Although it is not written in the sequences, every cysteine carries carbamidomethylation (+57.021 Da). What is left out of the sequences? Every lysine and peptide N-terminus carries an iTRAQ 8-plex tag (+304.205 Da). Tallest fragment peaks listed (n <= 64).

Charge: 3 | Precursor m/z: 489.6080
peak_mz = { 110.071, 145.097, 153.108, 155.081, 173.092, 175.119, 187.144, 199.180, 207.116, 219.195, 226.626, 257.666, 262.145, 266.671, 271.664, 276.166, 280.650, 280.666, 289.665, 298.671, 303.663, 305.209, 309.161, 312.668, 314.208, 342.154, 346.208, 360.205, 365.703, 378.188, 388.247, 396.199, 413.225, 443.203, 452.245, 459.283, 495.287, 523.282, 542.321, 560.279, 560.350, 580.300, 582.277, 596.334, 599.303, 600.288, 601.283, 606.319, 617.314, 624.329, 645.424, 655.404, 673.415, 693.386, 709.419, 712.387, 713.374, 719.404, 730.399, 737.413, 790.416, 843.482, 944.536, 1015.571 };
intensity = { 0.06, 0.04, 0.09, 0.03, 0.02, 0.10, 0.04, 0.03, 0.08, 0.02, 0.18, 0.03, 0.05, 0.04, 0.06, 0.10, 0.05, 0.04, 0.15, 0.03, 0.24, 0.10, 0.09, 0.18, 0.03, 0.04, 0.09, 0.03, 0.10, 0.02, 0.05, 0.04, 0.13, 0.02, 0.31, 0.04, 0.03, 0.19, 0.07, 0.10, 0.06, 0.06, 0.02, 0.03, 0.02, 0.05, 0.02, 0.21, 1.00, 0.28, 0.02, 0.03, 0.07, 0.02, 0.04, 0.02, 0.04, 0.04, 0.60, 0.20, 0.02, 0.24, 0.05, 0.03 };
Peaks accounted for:
mz,ion
110.071,imm H
145.097,int. AT-CO
155.081,int. AT-H2O
173.092,int. AT
175.119,y1
207.116,y3(2+)
276.166,y2
280.650,y4(2+)
309.161,y5(2+)
342.154,int. GFH
365.703,y6(2+)
396.199,y3-NH3
413.225,y3
443.203,int. GFHT
452.245,b1
459.283,b2-CH4SO
495.287,a2
523.282,b2
599.303,y5-H2O
600.288,y5-NH3
606.319,b3-H2O
617.314,y5
624.329,b3
673.415,b4-CH4SO
709.419,a4
712.387,y6-H2O
713.374,y6-NH3
719.404,b4-H2O
730.399,y6
737.413,b4
843.482,y7
944.536,y8
1015.571,y9
Possible identities:
  M(+15.99)ATLLGFHTR (0.99)
Modifications: oxidation on M1; Calculated mass: 1465.8018 Da; Precursor mass error: +0.2 ppm; Matched intensity: 69%; Bonds covered: 9 of 9; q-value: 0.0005; Residues the ladder does not order: none

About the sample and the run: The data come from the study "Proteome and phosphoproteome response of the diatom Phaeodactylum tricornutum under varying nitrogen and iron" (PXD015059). The sample comes from Phaeodactylum tricornutum. The diatom Phaeodactylum tricornutum was grown under varying iron levels over a diel cycle, or under short-term nitrogen changes with different nitrogen sources. The proteome and phosphoproteome were profiled with iTRAQ labelling to find phosphorylation changes tied to nutrient status. The sample: material: cells. Protease: trypsin. The instrument in this experiment was LTQ Orbitrap Velos.